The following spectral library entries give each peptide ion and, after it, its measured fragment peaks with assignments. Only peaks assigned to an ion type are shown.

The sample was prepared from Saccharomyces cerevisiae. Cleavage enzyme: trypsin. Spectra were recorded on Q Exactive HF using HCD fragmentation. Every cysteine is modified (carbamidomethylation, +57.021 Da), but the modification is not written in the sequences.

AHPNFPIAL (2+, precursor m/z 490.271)
110.072; 19.34 (imm(H))
120.081; 33.67 (imm(F))
132.102; 83.59 (y1+)
183.149; 15.86 (int PI-CO)
185.129; 4.11 (y2-H2O+)
203.139; 49.68 (y2+)
209.104; 18.60 (b2+)
211.144; 11.58 (int PI)
212.103; 18.48 (int PN)
282.182; 4.82 (int PIA)
284.139; 4.39 (b5++)
324.150; 6.54 (b6-NH3++)
332.664; 13.07 (b6++)
359.171; 43.29 (int PNF)
420.199; 10.61 (b4+)
456.225; 9.14 (int PNFP)
539.272; 12.21 (a5+)
567.268; 100.00 (b5+)
569.310; 14.27 (int PNFPI)
640.345; 4.38 (int PNFPIA)
664.321; 8.39 (b6+)
749.412; 7.45 (a7+)
777.404; 15.94 (b7+)
820.443; 3.52 (a8+)
848.434; 6.49 (b8+)
Probability: 0.99

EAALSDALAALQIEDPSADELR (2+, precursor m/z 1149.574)
173.129; 5.78 (int LS-CO)
175.120; 3.88 (y1+)
201.123; 6.84 (int LS)
242.150; 3.85 (int LQ)
256.130; 3.59 (int PSA)
272.125; 10.47 (b3+)
288.203; 5.41 (y2+)
367.198; 4.66 (b4-H2O+)
385.211; 3.64 (b4+)
387.189; 3.67 (int ALSD)
417.247; 8.44 (y3+)
454.230; 3.62 (b5-H2O+)
532.274; 4.04 (y4+)
587.267; 5.15 (b6+)
603.313; 4.22 (y5+)
613.285; 3.54 (int PSADEL)
640.288; 13.66 (b7-H2O+)
658.304; 16.31 (b7+)
753.383; 7.35 (b8-H2O+)
771.389; 12.79 (b8+)
787.395; 100.00 (y7+)
824.414; 8.85 (b9-H2O+)
842.427; 13.18 (b9+)
895.457; 5.44 (b10-H2O+)
902.422; 17.79 (y8+)
913.463; 15.67 (b10+)
1031.464; 25.73 (y9+)
1144.549; 27.56 (y10+)
1254.601; 6.71 (y11-H2O+)
1255.587; 11.74 (y11-NH3+)
1272.608; 26.00 (y11+)
1385.692; 30.35 (y12+)
1456.729; 31.69 (y13+)
1527.768; 28.86 (y14+)
1640.848; 8.07 (y15+)
Probability: 0.99

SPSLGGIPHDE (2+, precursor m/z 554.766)
110.069; 9.89 (imm(H))
185.092; 32.94 (b2+)
254.111; 23.87 (b3-H2O+)
272.125; 21.01 (b3+)
325.187; 22.81 (int GGIP)
350.144; 10.30 (int PHD)
367.194; 5.03 (b4-H2O+)
400.145; 12.16 (y3+)
479.189; 10.93 (y4-H2O+)
497.199; 100.00 (y4+)
511.254; 7.71 (y10++)
667.304; 5.83 (y6+)
724.326; 37.31 (y7+)
837.409; 12.87 (y8+)
924.442; 19.41 (y9+)
Probability: 0.99

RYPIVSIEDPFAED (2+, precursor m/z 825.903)
102.055; 14.98 (imm(E))
120.081; 55.57 (imm(F))
134.045; 17.03 (y1+)
136.076; 20.00 (imm(Y))
173.092; 26.88 (int AE-CO)
173.129; 14.78 (int SI-CO)
183.149; 9.74 (int PI-CO)
185.092; 9.86 (int DP-CO)
201.087; 56.98 (int AE)
201.122; 16.13 (int SI)
211.144; 9.52 (int PI)
213.087; 7.97 (int DP)
213.160; 12.96 (int IV)
217.134; 49.51 (int PF-CO)
245.077; 84.38 (y2-H2O+)
245.128; 40.94 (int PF)
263.087; 14.76 (y2+)
316.166; 32.52 (int PFA)
320.171; 13.07 (b2+)
334.126; 10.02 (y3+)
358.162; 7.80 (int IED)
360.156; 11.29 (int DPF)
406.246; 9.75 (b7-H2O++)
431.193; 7.79 (int DPFA)
502.317; 7.92 (a4+)
530.311; 17.04 (b4+)
560.234; 12.06 (y5-H2O+)
578.244; 22.75 (y5+)
585.812; 20.00 (b10++)
601.384; 14.38 (a5+)
629.378; 34.89 (b5+)
698.401; 7.69 (b6-H2O+)
716.410; 14.72 (b6+)
801.502; 10.90 (a7+)
829.497; 13.20 (b7+)
958.537; 23.17 (b8+)
1055.555; 8.83 (b9-H2O+)
1073.565; 100.00 (b9+)
1289.688; 10.01 (a11+)
1317.685; 11.93 (b11+)
1360.726; 8.51 (a12+)
1388.722; 8.48 (b12+)
Probability: 0.99

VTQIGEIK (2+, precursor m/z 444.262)
101.071; 53.61 (imm(Q))
102.055; 17.64 (imm(E))
129.102; 100.00 (y1-H2O+)
130.086; 43.63 (y1-NH3+)
147.113; 78.96 (y1+)
173.129; 90.28 (a2+)
183.113; 31.88 (b2-H2O+)
201.123; 98.93 (b2+)
260.197; 61.87 (y2+)
300.155; 34.08 (int IGE)
311.171; 17.69 (b3-H2O+)
335.200; 23.34 (y6-H2O++)
446.261; 64.40 (y4+)
559.346; 63.13 (y5+)
669.394; 17.05 (y6-H2O+)
670.378; 41.72 (y6-NH3+)
687.404; 31.35 (y6+)
788.452; 44.95 (y7+)
Probability: 0.99